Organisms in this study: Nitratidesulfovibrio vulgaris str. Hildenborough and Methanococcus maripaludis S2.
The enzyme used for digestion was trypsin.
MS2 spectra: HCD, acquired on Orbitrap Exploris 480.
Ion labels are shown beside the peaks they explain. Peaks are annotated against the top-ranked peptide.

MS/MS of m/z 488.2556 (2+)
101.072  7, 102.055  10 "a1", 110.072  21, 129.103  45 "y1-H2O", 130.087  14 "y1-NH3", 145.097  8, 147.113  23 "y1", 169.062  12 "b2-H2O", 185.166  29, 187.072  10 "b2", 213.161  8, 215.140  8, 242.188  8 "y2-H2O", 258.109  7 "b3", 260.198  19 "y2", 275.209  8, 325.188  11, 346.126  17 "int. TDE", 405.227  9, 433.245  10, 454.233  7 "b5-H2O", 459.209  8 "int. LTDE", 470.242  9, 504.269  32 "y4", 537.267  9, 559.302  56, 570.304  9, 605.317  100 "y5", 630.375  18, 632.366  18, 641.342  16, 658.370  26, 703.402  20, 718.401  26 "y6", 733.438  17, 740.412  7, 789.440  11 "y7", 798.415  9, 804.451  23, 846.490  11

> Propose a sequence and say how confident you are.
EGALTDEIK
Probability correct: 0.99
Could also be: none found

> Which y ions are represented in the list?
y1, y2, y4, y5, y6 and y7.

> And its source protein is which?
DNA-directed RNA polymerase subunit beta (rpoB, Q727C7, Nitratidesulfovibrio vulgaris), residues 596 to 604.

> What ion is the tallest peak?
For m/z 605.317, the assignment is y5: the last 5 residues (TDEIK), charge 1+.